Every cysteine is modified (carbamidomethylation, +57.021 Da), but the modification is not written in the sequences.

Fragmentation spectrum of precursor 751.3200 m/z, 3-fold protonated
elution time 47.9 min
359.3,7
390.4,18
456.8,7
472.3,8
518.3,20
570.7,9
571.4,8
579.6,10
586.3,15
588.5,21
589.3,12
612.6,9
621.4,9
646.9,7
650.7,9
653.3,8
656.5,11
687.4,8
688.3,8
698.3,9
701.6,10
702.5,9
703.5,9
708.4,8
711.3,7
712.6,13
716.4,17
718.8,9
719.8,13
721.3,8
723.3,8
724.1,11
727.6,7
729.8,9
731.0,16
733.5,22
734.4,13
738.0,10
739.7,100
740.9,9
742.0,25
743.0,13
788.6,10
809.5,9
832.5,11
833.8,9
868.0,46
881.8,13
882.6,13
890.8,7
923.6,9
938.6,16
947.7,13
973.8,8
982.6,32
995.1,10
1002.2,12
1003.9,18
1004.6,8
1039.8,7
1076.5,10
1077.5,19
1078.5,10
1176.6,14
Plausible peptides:
#1 MNLLNDCSEVEDENAQTGGR (very high)
Elemental formula: C87H142N28O38S2 | Precursor error: -4.4 ppm | Share of listed intensity explained: 34% | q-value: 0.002 | Measured neutral mass: 2250.938 Da
Fragment annotation:
mz,ion
390.4,y4
518.3,y5
832.5,y8
1076.5,y10
588.5,y11^2
833.8,y15^2
890.8,y16^2
947.7,y17^2
1003.9,y18^2
359.3,b3
472.3,b4
586.3,b5
1077.5,b9
1176.6,b10
868.0,b15^2
982.6,b17^2
687.4,y13-18^2
653.3,b11^2 or y12^2
1078.5,b9 M+1

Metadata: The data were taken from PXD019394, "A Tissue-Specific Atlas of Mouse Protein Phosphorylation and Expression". Sample: Mus musculus. Sample conditions: run type: fraction series; material: brain; extract: whole proteome, in-gel tryptic digest; fraction: 2. The protein sample was treated with trypsin for digestion. Fragmentation was carried out by CID, with LTQ Orbitrap as the instrument. Fragment tolerance: 0.5 m/z.